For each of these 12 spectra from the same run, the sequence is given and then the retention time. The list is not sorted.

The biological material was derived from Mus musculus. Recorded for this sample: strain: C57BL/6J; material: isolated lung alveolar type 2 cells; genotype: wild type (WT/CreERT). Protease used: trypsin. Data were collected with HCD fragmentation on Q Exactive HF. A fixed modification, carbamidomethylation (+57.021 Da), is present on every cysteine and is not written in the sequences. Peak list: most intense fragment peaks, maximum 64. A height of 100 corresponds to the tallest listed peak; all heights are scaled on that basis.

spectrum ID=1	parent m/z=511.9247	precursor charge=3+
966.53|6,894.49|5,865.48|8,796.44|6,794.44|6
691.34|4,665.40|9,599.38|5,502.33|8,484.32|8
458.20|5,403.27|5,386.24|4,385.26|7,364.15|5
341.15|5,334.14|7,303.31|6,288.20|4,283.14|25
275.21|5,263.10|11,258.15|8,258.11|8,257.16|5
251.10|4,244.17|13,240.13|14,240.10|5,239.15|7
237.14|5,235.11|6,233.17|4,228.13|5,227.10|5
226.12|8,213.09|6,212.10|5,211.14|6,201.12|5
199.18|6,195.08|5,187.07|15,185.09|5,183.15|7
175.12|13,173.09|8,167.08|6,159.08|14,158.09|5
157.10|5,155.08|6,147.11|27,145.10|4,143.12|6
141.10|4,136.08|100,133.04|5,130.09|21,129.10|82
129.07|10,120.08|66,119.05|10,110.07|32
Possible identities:
  YFDAATAEYVQKK: confident
Interpreted peaks:
136.08	imm Y
129.10	y1-H2O+
120.08	imm F
147.11	y1+
283.14	a2+
130.09	y1-NH3+
665.40	y5+
502.33	y4+
258.11	internal DAA
865.48	y7+
484.32	y4-H2O+
385.26	y3-H2O+
334.14	internal FDA
794.44	y6+
966.53	y8+
364.15	internal AEY
275.21	y2+
403.27	y3+
386.24	y3-NH3+
Elution time: 49.6 minutes

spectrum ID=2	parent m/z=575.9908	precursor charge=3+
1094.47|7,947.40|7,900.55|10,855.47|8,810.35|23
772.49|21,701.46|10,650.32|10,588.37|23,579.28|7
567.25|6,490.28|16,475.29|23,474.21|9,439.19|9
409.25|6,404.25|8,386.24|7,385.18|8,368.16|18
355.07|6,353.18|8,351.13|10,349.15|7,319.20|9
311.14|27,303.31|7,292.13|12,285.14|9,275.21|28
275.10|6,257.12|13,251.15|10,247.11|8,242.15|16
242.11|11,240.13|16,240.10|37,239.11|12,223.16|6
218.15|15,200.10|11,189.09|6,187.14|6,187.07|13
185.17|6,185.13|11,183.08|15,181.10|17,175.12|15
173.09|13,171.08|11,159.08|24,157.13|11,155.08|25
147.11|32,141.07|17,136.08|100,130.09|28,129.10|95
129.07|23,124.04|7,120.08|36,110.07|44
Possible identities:
  EAQQQQLQALIAEKK: confident
Interpreted peaks:
129.10	y1-H2O+
147.11	y1+
130.09	y1-NH3+
275.21	y2+
311.14	b3-H2O+
588.37	y5+
475.29	y4+
772.49	y7+
183.08	b2-H2O+
173.09	a2+
701.46	y6+
900.55	y8+
439.19	b4-H2O+
385.18	internal QQQ
404.25	y3+
386.24	y3-H2O+
567.25	b5-H2O+
Looks chimeric with: GEYQGVFHCAMETAK [z=3] - b2+ 187.07, y2+ 218.15, y3+ 319.20, y5+ 579.28, y6+ 650.32, y7+ 810.35, y8+ 947.40, y9+ 1094.47
Elution time: 64.9 minutes

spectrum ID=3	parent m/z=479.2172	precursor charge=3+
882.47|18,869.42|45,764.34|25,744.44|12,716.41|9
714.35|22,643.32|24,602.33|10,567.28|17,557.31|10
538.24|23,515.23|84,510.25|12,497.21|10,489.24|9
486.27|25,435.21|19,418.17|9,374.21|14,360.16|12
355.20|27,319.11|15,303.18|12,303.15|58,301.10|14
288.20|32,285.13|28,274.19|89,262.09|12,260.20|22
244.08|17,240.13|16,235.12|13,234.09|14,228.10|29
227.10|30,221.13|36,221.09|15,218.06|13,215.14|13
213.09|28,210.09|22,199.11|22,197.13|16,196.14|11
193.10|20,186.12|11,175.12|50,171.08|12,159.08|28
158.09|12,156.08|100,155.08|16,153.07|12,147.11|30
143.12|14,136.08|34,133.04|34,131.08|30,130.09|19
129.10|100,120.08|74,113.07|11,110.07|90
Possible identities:
  TGCTFPEKPDFH: confident
Interpreted peaks:
156.08	y1+
110.07	imm H
515.23	y4+
120.08	imm F
303.15	y2+
869.42	y7+
133.04	imm C(cam)
131.08	a2+
285.13	y2-H2O+
159.08	b2+
355.20	internal PEK
643.32	y5+
714.35	internal PEKPDF
435.21	y7++
567.28	internal PEKPD
319.11	b3+
301.10	b3-H2O+
360.16	internal PDF
497.21	y4-H2O+
418.17	y3+
Elution time: 52.4 minutes

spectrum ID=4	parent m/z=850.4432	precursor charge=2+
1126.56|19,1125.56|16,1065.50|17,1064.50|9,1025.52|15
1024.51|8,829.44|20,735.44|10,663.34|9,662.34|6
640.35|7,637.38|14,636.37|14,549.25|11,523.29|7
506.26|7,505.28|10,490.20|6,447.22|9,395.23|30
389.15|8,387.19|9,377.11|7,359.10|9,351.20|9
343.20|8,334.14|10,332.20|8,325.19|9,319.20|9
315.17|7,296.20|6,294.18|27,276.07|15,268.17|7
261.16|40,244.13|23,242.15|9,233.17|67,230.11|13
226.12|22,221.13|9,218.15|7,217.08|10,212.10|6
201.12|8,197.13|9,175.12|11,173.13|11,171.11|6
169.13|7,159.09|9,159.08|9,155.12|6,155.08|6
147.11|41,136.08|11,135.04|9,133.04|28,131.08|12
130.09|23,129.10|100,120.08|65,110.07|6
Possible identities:
  LFADKTCEVLQTFK: confident
Interpreted peaks:
129.10	y1-H2O+
233.17	a2+
120.08	imm F
147.11	y1+
261.16	b2+
395.23	y3+
133.04	imm C(cam)
294.18	y2+
130.09	y1-NH3+
1126.56	y9+ iso1
1125.56	y9+
636.37	y5+
735.44	y6+
334.14	internal FAD
505.28	y4-H2O+
325.19	internal LQT-H2O
447.22	b4+
343.20	internal LQT
389.15	internal CEV
1024.51	y8+
332.20	b3+
523.29	y4+
506.26	y4-NH3+
315.17	internal ADK
490.20	internal TCEV
Looks chimeric with: SACDTVDTWLDDTAK [z=2] - b2+ 159.08, y2+ 218.15, y3+ 319.20, y5+ 549.25, y6+ 662.34, y9+ 1064.50
Elution time: 98.3 minutes

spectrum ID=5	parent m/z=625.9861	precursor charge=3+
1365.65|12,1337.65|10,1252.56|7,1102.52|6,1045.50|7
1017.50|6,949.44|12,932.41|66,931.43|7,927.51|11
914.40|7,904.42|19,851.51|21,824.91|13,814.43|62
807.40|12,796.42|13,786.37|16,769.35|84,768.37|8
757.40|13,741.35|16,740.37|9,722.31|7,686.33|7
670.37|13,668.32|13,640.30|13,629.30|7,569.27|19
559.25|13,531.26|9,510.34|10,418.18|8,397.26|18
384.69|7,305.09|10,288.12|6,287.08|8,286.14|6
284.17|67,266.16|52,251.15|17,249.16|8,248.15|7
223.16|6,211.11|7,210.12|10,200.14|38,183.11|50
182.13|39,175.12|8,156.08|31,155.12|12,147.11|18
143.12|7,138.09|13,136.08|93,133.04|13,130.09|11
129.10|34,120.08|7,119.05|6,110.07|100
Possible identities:
  QVSDRAEYLGSCLLHK: confident
Interpreted peaks:
110.07	imm H
136.08	imm Y
769.35	b7-NH3+
284.17	y2+
932.41	b8-NH3+
814.43	y7+
266.16	y2-H2O+
200.14	a2+
129.10	y1-H2O+
569.27	b5-NH3+
397.26	y3+
147.11	y1+
251.15	internal LH
786.37	b7+
640.30	b6-NH3+
670.37	y5+
796.42	y7-H2O+
133.04	imm C(cam)
824.91	y14++
757.40	y6+
949.44	b8+
130.09	y1-NH3+
927.51	y8+
510.34	y4+
210.12	b2-H2O+
305.09	internal GSC
740.37	y6-NH3+
418.18	internal LGSC
768.37	b7-H2O+
287.08	internal GSC-H2O
384.69	b7-H2O++
931.43	b8-H2O+
211.11	b2-NH3+
1045.50	b9-NH3+
1102.52	b10-NH3+
223.16	internal LH-CO
Elution time: 72.5 minutes

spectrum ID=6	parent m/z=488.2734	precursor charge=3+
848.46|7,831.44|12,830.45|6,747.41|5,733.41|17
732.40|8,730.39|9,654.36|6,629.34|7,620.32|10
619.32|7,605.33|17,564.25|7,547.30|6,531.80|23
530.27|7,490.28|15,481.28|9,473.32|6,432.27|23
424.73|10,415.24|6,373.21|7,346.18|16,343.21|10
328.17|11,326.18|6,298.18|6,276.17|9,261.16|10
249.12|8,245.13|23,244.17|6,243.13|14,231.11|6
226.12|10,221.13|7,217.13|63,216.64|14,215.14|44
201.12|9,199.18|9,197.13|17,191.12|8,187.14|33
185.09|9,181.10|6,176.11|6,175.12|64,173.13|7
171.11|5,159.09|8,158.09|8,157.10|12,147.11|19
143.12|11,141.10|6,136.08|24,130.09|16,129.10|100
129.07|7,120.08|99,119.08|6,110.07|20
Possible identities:
  GVPFTLTTVDTRR: confident
Interpreted peaks:
129.10	a2+
120.08	imm F
175.12	y1+
217.13	internal PF-CO
215.14	internal TL
187.14	internal TL-CO
245.13	internal PF
432.27	y3+
531.80	y9++
197.13	internal VP
605.33	y10++
346.18	internal PFT
216.64	y3++
831.44	y7-NH3+
157.10	b2+
328.17	internal PFT-H2O
424.73	y7++
201.12	internal TV
481.28	y8++
730.39	y6-NH3+
158.09	y1-NH3+
249.12	internal FT
629.34	y5-NH3+
530.27	y4-NH3+
173.13	internal TV-CO
221.13	internal FT-CO
848.46	y7+
830.45	y7-H2O+
547.30	y4+
231.11	internal FT-H2O
415.24	y3-NH3+
747.41	y6+
Elution time: 79.0 minutes

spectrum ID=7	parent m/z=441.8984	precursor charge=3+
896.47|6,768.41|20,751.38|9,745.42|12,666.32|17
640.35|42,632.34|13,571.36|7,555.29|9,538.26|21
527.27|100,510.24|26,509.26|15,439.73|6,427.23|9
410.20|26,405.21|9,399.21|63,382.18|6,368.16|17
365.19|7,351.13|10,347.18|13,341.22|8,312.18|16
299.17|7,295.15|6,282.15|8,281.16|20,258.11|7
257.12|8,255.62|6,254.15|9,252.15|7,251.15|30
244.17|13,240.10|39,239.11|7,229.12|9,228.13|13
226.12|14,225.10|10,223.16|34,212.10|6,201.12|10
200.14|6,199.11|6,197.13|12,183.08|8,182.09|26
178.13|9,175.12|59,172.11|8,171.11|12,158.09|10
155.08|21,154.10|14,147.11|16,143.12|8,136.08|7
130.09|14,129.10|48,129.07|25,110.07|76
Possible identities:
  QAVEQQIQSHR: confident
Interpreted peaks:
527.27	y4+
110.07	imm H
399.21	y3+
175.12	y1+
640.35	y5+
240.10	internal EQ-H2O
410.20	b4-H2O+
182.09	b2-H2O+
510.24	y4-NH3+
538.26	b5-H2O+
768.41	y6+
281.16	b3-H2O+
666.32	b6-H2O+
312.18	y2+
509.26	y4-H2O+
171.11	internal AV
225.10	internal SH
158.09	y1-NH3+
201.12	internal VE-CO
229.12	internal VE
751.38	y6-NH3+
143.12	internal AV-CO
183.08	b2-NH3+
257.12	internal QQ
172.11	a2+
282.15	b3-NH3+
299.17	b3+
258.11	internal EQ
439.73	y7-H2O++
896.47	y7+
382.18	y3-NH3+
295.15	y2-NH3+
255.62	y4-NH3++
Looks chimeric with: HLNLSGNK [z=2] - y1+ 147.11, b2+ 251.15, b3+ 365.19, y4+ 405.21, y6+ 632.34, y7+ 745.42
Elution time: 16.1 minutes

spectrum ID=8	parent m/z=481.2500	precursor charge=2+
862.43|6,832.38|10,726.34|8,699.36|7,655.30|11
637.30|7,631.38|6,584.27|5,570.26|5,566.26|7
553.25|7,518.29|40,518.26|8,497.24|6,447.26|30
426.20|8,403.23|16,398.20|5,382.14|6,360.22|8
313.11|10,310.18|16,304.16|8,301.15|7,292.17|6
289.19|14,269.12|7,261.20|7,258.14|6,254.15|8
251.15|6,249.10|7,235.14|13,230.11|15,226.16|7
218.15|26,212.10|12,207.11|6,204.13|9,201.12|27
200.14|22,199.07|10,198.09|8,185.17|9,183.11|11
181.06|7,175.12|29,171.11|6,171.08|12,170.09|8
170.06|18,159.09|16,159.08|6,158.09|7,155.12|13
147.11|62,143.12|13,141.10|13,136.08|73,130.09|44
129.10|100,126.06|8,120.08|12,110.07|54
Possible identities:
  QSDLASAAAK: probable
Interpreted peaks:
129.10	y1-H2O+
147.11	y1+
130.09	y1-NH3+
518.29	y6+
447.26	y5+
201.12	y2-NH3+
218.15	y2+
200.14	y2-H2O+
230.11	internal ASA
289.19	y3+
212.10	internal ASA-H2O
655.30	b7-H2O+
199.07	b2-NH3+
313.11	b3-H2O+
360.22	y4+
726.34	b8-H2O+
426.20	b4-H2O+
198.09	b2-H2O+
301.15	internal ASAA
497.24	b5-H2O+
631.38	y7+
584.27	b6-H2O+
Elution time: 14.8 minutes

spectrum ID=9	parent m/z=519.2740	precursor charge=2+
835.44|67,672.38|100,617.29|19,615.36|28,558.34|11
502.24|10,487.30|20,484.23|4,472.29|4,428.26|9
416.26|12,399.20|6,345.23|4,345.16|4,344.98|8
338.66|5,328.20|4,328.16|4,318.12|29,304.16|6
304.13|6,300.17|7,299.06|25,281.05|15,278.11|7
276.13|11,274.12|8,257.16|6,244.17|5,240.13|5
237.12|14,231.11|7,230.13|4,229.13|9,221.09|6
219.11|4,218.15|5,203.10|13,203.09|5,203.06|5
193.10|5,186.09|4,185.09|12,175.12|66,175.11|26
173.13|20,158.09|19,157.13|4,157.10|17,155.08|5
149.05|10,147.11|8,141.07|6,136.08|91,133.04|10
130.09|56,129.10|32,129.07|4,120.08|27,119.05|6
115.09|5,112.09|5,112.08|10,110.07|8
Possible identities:
  TTYGGAAAAVR: confident
Interpreted peaks:
672.38	y8+
136.08	imm Y
835.44	y9+
175.12	y1+
615.36	y7+
175.11	a2+
487.30	y5+
158.09	y1-NH3+
203.10	b2+
185.09	b2-H2O+
416.26	y4+
558.34	y6+
278.11	internal YGG
257.16	y2-NH3+
221.09	internal YG
112.09	imm R-NH3
193.10	internal YG-CO
345.23	y3+
186.09	internal GGA
328.20	y3-NH3+
129.07	internal GA
Elution time: 21.5 minutes

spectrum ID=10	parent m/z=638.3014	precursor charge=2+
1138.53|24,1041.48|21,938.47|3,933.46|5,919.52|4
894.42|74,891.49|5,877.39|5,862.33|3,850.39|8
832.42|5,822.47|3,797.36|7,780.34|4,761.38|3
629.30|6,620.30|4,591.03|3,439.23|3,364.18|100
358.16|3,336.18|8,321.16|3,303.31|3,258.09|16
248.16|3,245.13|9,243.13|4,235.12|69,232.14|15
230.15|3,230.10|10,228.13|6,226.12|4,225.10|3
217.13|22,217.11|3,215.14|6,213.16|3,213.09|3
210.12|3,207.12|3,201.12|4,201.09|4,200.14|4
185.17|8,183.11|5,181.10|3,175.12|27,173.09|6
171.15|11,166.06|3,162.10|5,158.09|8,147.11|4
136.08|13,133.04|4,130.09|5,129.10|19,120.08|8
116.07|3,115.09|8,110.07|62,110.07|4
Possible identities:
  HPFPCPTTYR: confident
Interpreted peaks:
364.18	b3-H2O+
894.42	y7+
235.12	b2+
110.07	imm H
175.12	y1+
1138.53	y9+
217.13	internal PF-CO
1041.48	y8+
258.09	internal PC
136.08	imm Y
230.10	internal PC-CO
245.13	internal PF
120.08	imm F
158.09	y1-NH3+
797.36	y6+
629.30	p-H2O++
877.39	y7-NH3+
133.04	imm C(cam)
620.30	y5-NH3+
780.34	y6-NH3+
217.11	b2-H2O+
207.12	a2+
321.16	y2-NH3+
439.23	y3+
Elution time: 38.9 minutes

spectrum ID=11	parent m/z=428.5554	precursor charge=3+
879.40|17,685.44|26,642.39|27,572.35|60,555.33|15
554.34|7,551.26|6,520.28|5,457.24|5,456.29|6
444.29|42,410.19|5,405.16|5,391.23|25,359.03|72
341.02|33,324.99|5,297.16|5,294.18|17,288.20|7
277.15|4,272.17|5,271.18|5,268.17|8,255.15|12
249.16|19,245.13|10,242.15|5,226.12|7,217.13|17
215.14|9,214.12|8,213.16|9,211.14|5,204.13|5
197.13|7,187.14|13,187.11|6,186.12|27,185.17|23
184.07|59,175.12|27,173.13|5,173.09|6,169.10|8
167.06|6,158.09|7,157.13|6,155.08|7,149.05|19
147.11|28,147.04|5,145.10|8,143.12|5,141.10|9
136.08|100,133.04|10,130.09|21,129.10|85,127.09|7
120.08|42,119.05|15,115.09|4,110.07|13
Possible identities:
  YLKDVNCPFK: confident
Interpreted peaks:
136.08	imm Y
129.10	y1-H2O+
120.08	imm F
147.11	y1+
391.23	y3+
130.09	y1-NH3+
249.16	a2+
879.40	y7+
294.18	y2+
133.04	imm C(cam)
551.26	y4+
405.16	internal CPF
520.28	b4+
457.24	internal KDVN
277.15	b2+
Elution time: 49.6 minutes

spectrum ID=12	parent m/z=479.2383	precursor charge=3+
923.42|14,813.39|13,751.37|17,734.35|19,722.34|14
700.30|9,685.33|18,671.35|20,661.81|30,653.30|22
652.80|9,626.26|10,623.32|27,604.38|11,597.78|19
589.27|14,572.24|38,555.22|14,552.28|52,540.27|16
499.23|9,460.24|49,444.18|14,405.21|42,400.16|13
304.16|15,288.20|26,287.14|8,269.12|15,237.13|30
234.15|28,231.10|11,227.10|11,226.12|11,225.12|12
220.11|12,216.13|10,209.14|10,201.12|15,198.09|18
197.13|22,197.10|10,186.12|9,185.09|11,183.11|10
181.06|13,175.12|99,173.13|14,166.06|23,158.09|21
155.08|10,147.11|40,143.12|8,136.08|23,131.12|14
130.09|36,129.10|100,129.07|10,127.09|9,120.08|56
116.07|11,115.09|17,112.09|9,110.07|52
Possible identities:
  IQDRGDQAFTER: confident
Interpreted peaks:
175.12	y1+
120.08	imm F
552.28	y4+
405.21	y3+
661.81	y11++
623.32	y5+
653.30	y11-NH3++
158.09	y1-NH3+
734.35	y6-NH3+
597.78	y10++
685.33	b6+
751.37	y6+
540.27	y9++
304.16	y2+
923.42	y8+
589.27	y10-NH3++
444.18	internal DRGD
813.39	b7+
225.12	b2-NH3+
112.09	imm R-NH3
652.80	y11-H2O++
287.14	y2-NH3+
Elution time: 20.2 minutes